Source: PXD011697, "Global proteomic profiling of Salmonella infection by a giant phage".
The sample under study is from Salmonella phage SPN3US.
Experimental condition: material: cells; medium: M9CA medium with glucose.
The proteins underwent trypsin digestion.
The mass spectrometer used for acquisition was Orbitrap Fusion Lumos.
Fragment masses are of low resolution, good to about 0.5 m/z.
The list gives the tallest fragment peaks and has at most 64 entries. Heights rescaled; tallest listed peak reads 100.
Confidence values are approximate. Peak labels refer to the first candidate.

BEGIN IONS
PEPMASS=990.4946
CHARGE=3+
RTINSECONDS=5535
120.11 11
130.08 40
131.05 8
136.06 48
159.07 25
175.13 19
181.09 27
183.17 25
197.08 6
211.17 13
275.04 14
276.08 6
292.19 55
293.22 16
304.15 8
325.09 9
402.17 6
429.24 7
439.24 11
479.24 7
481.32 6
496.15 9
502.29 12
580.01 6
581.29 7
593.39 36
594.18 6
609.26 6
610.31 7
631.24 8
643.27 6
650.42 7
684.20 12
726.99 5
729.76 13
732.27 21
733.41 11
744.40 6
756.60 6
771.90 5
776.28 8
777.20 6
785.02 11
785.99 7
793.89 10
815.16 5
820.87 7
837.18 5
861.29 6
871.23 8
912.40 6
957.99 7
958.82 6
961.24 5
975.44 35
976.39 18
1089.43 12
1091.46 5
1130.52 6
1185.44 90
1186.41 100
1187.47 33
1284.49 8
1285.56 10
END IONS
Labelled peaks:
  175.13 y1
  304.15 y2
  502.29 y4
  631.24 y5
  732.27 y6
  861.29 y7
  975.44 y8
  292.19 b2
  439.24 b3
  496.15 b4
  609.26 b5
  871.23 b7
  650.42 b11 2+
  793.89 b13 2+
  275.04 b2-NH3
  785.02 b13-H2O 2+
  581.29 a5
  593.39 b10 2+ or y10 2+
  1185.44 y10 or b10
  120.11 F immonium
  136.06 Y immonium
  159.07 W immonium
  733.41 y6 iso1
  976.39 y8 iso1
Match: YQFGLFDKEGNWTVVPINETEVVER
Chance of being right: 0.99
Monoisotopic mass: 2968.4607 Da; Bonds covered: 14 of 24; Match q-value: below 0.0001; Neutral mass: 2968.462 Da